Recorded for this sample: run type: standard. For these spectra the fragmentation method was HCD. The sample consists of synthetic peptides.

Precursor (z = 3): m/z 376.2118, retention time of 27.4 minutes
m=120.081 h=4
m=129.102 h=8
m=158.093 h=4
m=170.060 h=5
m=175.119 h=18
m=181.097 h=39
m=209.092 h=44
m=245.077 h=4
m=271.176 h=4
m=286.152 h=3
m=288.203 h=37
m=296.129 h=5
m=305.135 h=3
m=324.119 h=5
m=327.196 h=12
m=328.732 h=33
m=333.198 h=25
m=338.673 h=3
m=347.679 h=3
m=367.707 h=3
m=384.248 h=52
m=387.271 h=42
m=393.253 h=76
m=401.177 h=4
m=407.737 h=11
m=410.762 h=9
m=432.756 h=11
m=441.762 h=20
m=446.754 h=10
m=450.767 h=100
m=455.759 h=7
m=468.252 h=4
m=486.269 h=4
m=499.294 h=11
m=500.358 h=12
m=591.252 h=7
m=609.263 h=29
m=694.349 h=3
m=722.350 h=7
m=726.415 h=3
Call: EPDERIVLR 99%
Modifications: none
Molecular formula: C48H83N15O16
Calculated monoisotopic mass: 1125.6142 Da
Mass error: -0.6 ppm
Matched intensity: 78%
Order not fixed by the main ion series: none
Fragment matches:
* 158.093 = y1-NH3
* 175.119 = y1
* 209.092 = b2-H2O
* 245.077 = internal-DE
* 271.176 = y2-NH3
* 286.152 = internal-ER
* 288.203 = y2
* 305.135 = b5-H2O 2+
* 324.119 = b3-H2O
* 328.732 = y5 2+
* 333.198 = y8 3+
* 384.248 = y6-H2O 2+
* 387.271 = y3
* 393.253 = y6 2+
* 401.177 = internal-DER
* 441.762 = y7-H2O 2+
* 450.767 = y7 2+
* 499.294 = y8 2+
* 500.358 = y4
* 609.263 = b5-H2O
* 722.350 = b6-H2O